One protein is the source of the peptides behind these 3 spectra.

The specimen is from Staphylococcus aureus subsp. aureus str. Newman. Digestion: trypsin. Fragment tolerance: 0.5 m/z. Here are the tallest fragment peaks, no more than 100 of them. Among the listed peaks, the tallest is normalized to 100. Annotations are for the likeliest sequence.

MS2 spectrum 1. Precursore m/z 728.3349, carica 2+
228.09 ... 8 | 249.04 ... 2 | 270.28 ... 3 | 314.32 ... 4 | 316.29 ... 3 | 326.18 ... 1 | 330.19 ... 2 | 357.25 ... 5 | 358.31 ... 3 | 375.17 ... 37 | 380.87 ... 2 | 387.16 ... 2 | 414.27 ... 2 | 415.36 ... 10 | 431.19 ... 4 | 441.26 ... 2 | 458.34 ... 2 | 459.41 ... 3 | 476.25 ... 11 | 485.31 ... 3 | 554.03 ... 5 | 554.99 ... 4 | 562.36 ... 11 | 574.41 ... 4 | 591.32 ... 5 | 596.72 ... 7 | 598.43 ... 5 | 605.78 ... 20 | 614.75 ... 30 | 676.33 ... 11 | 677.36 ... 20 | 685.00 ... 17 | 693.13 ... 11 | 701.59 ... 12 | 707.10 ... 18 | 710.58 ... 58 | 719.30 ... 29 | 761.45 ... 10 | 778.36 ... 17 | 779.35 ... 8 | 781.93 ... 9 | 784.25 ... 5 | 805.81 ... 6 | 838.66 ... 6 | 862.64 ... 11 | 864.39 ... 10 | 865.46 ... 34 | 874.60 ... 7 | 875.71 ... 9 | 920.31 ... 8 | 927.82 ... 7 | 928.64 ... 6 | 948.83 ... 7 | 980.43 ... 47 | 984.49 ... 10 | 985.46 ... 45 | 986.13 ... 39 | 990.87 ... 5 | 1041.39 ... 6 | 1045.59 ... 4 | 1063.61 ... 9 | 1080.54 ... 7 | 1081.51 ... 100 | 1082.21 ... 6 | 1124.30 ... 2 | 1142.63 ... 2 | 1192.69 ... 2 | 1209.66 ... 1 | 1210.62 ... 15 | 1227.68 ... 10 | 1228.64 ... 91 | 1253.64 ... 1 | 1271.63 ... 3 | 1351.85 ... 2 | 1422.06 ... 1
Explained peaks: y2 314.32, y3 415.36, y4 562.36, y5 677.36, y6 778.36, y7 865.46, y8 980.43, y9 1081.51, y10 1228.64, y10^2 614.75, b2 228.09, b3 375.17, b4 476.25, b5 591.32, b9 1041.39, b10 1142.63, b11 1271.63, y10-18 1210.62, y10-18^2 605.78, b3-18 357.25, b4-18 458.34, b5-17 574.41, b11-18 1253.64, b7-18 or y6-17 761.45, precursor-18^2 719.30
Peptide call: NLFTDSTDFTER(+10) (secure, 99%)

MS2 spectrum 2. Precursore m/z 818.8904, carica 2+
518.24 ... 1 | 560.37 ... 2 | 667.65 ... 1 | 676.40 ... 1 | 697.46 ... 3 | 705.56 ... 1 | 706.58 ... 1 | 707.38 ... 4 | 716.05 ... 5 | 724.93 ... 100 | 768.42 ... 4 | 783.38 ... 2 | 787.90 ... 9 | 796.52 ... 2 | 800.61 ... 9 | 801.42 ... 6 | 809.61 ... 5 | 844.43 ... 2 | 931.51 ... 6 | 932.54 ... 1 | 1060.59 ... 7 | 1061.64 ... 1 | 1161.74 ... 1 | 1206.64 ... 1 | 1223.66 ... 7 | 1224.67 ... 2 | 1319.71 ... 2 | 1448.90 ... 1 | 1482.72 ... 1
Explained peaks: y5 697.46, y7 931.51, y9 1223.66, y11^2 724.93, y12^2 768.42, b11 1319.71, b12 1482.72, y11-18^2 716.05, y7 13C 932.54, y9 13C 1224.67
Peptide call: TSPQYESFHELYK(+8) (secure, 99%)

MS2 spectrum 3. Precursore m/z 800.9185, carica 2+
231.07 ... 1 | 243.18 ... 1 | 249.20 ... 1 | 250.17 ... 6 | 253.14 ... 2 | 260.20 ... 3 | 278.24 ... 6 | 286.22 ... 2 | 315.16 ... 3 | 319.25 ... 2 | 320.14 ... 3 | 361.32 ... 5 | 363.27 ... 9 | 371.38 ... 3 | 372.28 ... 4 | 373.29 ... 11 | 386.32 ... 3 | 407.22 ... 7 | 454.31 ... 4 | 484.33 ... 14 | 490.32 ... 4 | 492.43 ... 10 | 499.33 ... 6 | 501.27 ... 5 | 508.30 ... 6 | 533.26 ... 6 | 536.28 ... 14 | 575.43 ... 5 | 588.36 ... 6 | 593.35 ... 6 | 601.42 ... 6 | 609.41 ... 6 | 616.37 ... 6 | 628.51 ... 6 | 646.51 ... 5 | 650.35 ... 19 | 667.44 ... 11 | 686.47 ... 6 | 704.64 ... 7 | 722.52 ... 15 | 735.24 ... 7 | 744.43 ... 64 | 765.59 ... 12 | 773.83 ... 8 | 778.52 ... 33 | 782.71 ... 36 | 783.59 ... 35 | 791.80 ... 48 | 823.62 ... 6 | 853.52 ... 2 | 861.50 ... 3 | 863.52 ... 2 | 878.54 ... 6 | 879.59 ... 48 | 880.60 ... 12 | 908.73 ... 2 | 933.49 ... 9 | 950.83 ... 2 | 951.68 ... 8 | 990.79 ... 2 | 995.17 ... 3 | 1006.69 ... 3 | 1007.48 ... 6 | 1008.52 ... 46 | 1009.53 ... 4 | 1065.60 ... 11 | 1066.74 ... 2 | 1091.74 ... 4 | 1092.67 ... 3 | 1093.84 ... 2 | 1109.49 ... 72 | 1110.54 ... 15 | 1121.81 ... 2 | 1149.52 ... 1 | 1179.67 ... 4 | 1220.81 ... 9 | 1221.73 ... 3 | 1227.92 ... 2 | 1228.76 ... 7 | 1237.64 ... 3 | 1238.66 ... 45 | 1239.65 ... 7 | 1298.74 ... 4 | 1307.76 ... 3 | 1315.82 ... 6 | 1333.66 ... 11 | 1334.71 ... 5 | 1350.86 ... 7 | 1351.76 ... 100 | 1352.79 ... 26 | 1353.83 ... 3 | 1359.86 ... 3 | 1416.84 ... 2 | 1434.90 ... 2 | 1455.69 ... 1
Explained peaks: y2 286.22, y3 373.29, y4 536.28, y5 650.35, y6 778.52, y7 879.59, y8 1008.52, y9 1109.49, y10 1238.66, y11 1351.76, y12^2 744.43, b2 250.17, b3 363.27, b4 492.43, b5 593.35, b6 722.52, b7 823.62, b8 951.68, b9 1065.60, b10 1228.76, b11 1315.82, b12 1416.84, y7-18 861.50, y11-18 1333.66, y11-18^2 667.44, b5-18 575.43, b8-18 933.49, b11-17 1298.74, precursor-18^2 791.80, y7 13C 880.60, y8 13C 1009.53, b9 13C 1066.74, y9 13C 1110.54, y10 13C 1239.65, y11 13C 1352.79
Peptide call: IK(+8)LETETQNYSTR(+10) (secure, 99%)

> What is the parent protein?
Transcription termination factor Rho (rho, A0A0H3KHZ8).

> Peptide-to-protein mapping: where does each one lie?
TSPQYESFHELYK (7-19), IKLETETQNYSTR (156-168), NLFTDSTDFTER (394-405).

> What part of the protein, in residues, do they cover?
Of the 438 residues in the protein, the peptides cover 38, or 9%.